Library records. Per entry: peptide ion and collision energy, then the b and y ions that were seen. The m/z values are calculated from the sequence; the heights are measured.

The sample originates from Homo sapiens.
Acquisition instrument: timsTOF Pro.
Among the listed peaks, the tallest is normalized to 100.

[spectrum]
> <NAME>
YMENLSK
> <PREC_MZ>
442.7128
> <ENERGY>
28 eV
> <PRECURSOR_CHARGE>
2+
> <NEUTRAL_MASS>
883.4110
295.111|13 b2
347.229|20 y3
424.154|23 b3
461.272|28 y4
590.314|47 y5
721.355|100 y6

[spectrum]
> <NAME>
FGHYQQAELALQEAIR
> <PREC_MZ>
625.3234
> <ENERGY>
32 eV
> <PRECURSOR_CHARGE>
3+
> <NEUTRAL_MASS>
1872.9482
342.156|73 b3
359.240|52 y3
381.172|64 b6^2
481.212|72 b8^2
488.283|85 y4
505.219|98 b4
537.754|78 b9^2
573.272|83 b10^2
616.341|77 y5
633.278|30 b5
729.425|100 y6
761.337|35 b6
800.462|45 y7
832.374|25 b7
913.547|30 y8
961.416|47 b8
1042.589|30 y9
1145.537|26 b10
1515.723|36 b13

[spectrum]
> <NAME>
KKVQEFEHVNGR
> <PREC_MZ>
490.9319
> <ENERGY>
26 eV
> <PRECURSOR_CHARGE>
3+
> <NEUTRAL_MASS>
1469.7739
346.183|26 y3
380.721|100 b6^2
445.243|48 b7^2
445.252|41 y4
494.236|57 y8^2
513.772|50 b8^2
558.265|52 y9^2
563.306|42 b9^2
582.311|30 y5
607.799|92 y10^2
671.847|70 y11^2
711.353|50 y6
760.435|32 b6
858.422|46 y7
889.478|34 b7
987.464|29 y8
1115.523|55 y9

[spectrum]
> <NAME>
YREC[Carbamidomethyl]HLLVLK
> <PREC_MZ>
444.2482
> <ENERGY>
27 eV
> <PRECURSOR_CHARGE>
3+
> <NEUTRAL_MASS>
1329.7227
359.265|48 y3
373.656|57 b5^2
430.198|100 b6^2
449.214|44 b3
472.349|15 y4
486.740|49 b7^2
536.274|54 b8^2
585.433|33 y5
609.245|51 b4
746.304|51 b5
859.388|25 b6
972.472|10 b7
1071.540|20 b8

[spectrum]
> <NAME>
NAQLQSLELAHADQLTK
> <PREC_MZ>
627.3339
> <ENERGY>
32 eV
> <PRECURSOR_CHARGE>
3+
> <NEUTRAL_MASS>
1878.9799
248.160|86 y2
314.146|42 b3
361.245|38 y3
427.230|42 b4
489.303|30 y4
498.777|100 y9^2
604.330|17 y5
619.841|55 y11^2
642.321|52 b6
663.357|90 y12^2
675.367|58 y6
727.386|67 y13^2
783.928|43 y14^2
812.426|34 y7
847.957|31 y15^2
883.463|9 y8
883.476|38 y16^2
884.447|23 b8
996.547|16 y9
1125.590|19 y10
1238.674|23 y11

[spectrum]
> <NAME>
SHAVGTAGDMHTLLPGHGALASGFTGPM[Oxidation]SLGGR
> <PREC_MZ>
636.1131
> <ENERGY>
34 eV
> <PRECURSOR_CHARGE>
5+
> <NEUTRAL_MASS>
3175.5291
225.098|40 b2
289.162|25 y3
296.135|34 b3
367.187|38 y7^2
395.204|33 b4
395.697|41 y8^2
402.246|47 y4
446.221|32 y9^2
452.225|20 b5
489.278|100 y5
532.733|31 b11^2
553.273|11 b6
583.256|29 b12^2
627.301|6 y13^2
636.313|41 y6
639.798|20 b13^2
683.843|22 y14^2
696.340|17 b14^2
719.361|14 y15^2
733.366|46 y7
773.378|26 b16^2
790.388|16 y8
796.358|12 b9
870.418|13 b18^2
891.435|22 y9
893.439|17 y19^2
927.399|24 b10
962.478|15 b20^2

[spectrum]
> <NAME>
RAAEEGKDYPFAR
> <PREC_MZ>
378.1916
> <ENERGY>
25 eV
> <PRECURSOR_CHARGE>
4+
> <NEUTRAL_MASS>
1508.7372
299.183|48 b3
393.224|83 y3
428.225|100 b4
429.209|70 b8^2
490.277|32 y4
510.741|94 b9^2
557.268|52 b5
614.289|18 b6
653.341|42 y5
742.384|26 b7
768.367|64 y6
857.411|24 b8
953.484|17 y8

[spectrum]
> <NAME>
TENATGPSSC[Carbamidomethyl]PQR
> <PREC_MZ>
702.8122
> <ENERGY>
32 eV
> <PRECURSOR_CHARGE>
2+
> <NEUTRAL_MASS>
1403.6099
400.230|48 y3
560.261|61 y4
574.247|73 b6
831.378|77 y7
888.399|100 y8
989.447|93 y9
1174.527|77 y11

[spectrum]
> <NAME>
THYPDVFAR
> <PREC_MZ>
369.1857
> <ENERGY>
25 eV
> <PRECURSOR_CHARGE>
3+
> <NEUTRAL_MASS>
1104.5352
239.114|6 b2
246.156|63 y2
307.632|6 b5^2
352.690|76 y6^2
393.224|99 y3
402.177|100 b3
492.293|15 y4
607.320|31 y5
614.257|68 b5
713.325|43 b6
867.436|29 y7